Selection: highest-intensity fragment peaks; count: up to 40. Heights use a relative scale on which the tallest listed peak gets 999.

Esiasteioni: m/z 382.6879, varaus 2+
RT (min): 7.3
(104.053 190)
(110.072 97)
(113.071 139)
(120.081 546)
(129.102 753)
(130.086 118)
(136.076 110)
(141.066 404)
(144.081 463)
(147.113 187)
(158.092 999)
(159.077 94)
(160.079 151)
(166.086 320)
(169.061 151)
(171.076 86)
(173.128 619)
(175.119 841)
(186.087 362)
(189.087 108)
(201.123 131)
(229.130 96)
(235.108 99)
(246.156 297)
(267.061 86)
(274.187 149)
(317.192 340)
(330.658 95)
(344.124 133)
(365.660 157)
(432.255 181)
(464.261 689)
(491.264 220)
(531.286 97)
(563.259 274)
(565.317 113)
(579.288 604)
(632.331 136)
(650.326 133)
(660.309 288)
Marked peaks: 120.081 -> imm. F | 158.092 -> a2 | 169.061 -> b2-17 | 175.119 -> y1 | 186.087 -> b2 | 229.130 -> y2-17 | 246.156 -> y2 | 317.192 -> y3 | 464.261 -> y4 | 579.288 -> y5 | 650.326 -> y6
Potential peptides:
#1 NADFAAR (0.99)
Modified residues: none
Formula: C32H49N11O11
Calculated monoisotopic mass: 763.3613 Da
Explained intensity: 46%
Backbone bonds with an ion: 6 of 6
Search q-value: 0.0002
Protein: Serpin peptidase inhibitor, clade A (Alpha-1 antiproteinase, antitrypsin), member 10a (serpina10a, A0A1S3MC75)
Protein's organism: Salmo salar

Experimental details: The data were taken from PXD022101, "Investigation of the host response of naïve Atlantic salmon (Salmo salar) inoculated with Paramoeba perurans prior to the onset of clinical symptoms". The origin of the sample is Salmo salar. Sample details: material: blood serum. The digest was prepared with trypsin. The fragmentation method was HCD, and the measurements were made on Q Exactive.